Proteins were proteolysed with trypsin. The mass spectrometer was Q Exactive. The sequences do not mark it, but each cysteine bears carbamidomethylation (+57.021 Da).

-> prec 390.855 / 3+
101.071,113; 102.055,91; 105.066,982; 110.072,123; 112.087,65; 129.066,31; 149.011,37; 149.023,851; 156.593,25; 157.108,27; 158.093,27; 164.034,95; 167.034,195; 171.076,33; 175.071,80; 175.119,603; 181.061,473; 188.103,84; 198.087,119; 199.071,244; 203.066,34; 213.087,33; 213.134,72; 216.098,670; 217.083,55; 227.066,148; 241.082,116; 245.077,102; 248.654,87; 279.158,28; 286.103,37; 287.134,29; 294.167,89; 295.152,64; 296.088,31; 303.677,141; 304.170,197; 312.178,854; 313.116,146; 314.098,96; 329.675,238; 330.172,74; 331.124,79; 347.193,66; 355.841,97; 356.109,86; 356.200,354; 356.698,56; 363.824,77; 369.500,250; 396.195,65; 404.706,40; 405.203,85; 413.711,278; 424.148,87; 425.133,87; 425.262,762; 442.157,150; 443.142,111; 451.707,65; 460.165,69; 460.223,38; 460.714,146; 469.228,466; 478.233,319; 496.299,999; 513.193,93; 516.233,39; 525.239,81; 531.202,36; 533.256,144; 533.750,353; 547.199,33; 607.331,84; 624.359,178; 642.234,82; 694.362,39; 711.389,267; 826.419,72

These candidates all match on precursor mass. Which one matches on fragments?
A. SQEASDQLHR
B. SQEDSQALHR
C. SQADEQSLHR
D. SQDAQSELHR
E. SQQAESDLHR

SQEDSQALHR, choice B. A count of matched b and y ions gives 9 for A, 16 for B, 9 for C, 8 for D and 7 for E.

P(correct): 0.99
Interpreted peaks: y4 at 496.299, y2 at 312.178, y3 at 425.262, b2 at 216.098, y1 at 175.119, y8-H2O 2+ at 469.228, y6 2+ at 356.200, y9-NH3 2+ at 533.750, y8 2+ at 478.233, y7 2+ at 413.711, y6 at 711.389, b2-NH3 at 199.071, y5-NH3 2+ at 304.170, y5 at 624.359, b4-H2O at 442.157, int(ED-H2O) at 227.066, int(DSQ-H2O) at 313.116, y9-H2O 2+ at 533.256, immonium H at 110.072, b2-H2O at 198.087, immonium Q at 101.071, b4-NH3 at 443.142, int(ED) at 245.077, immonium E at 102.055, y2-H2O at 294.167, y4 2+ at 248.654, y7-NH3 2+ at 405.203, y5-NH3 at 607.331, a2 at 188.103, int(DS-CO) at 175.071, int(DSQ) at 331.124, y7 at 826.419, y3 2+ at 213.134, b4 at 460.165, y6-H2O 2+ at 347.193, immonium R-NH3 at 112.087, y2-NH3 at 295.152, int(ED-CO) at 217.083, y7-H2O 2+ at 404.706, y6-NH3 at 694.362, int(DS) at 203.066, b5 at 547.199, int(SQA) at 287.134, y1-NH3 at 158.093, y1-H2O at 157.108, y2 2+ at 156.593